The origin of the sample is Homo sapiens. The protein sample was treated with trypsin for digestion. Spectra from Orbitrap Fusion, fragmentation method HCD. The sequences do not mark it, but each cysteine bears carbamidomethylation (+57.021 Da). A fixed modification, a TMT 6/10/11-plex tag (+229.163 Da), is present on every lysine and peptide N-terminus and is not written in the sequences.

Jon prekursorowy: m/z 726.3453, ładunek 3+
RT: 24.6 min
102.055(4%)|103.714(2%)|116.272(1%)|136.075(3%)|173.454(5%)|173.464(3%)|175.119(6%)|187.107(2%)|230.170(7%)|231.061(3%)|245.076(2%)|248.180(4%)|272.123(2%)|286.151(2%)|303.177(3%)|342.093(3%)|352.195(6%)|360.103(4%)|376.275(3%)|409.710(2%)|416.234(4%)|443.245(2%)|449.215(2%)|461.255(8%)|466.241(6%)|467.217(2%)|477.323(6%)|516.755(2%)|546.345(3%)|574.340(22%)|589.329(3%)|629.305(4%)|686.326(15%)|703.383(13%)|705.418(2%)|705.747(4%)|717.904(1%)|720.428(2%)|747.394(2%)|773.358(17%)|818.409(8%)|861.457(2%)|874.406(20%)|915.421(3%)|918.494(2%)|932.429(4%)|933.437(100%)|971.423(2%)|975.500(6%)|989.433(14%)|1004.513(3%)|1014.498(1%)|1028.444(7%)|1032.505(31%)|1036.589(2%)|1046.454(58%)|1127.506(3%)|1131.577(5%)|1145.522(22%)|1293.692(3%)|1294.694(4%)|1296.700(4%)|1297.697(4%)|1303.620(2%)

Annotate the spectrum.
mz,ion
175.12,y1
303.18,y2
466.24,y3
629.31,y4
686.33,y5
773.36,y6
874.41,y7
989.43,y8
1046.45,y9
1145.52,y10
461.26,b3
574.34,b4
703.38,b5
818.41,b6
933.44,b7
1032.51,b8
1131.58,b9
1303.62,b11
286.15,y2-NH3
449.22,y3-NH3
971.42,y8-H2O
1028.44,y9-H2O
1127.51,y10-H2O
443.25,b3-H2O
915.42,b7-H2O
1014.50,b8-H2O
546.35,a4
1004.51,a8
231.06,int DD
245.08,int ED
272.12,int VGD
342.09,int EDD-H2O
360.10,int EDD
102.06,imm(E)
136.08,imm(Y)
230.17,intact tag

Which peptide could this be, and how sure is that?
{"GSSLEDDVVGDTSGYYQR": "99%"}

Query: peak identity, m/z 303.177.
The peak at m/z 303.177 is assigned to y2, which represents the last 2 residues (QR), charge 1+.

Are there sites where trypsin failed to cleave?
It has none.

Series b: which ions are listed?
b3, b4, b5, b6, b7, b8, b9 and b11.

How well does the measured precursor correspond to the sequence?
Compared with the calculated m/z (726.3447), the error amounts to +0.8 ppm.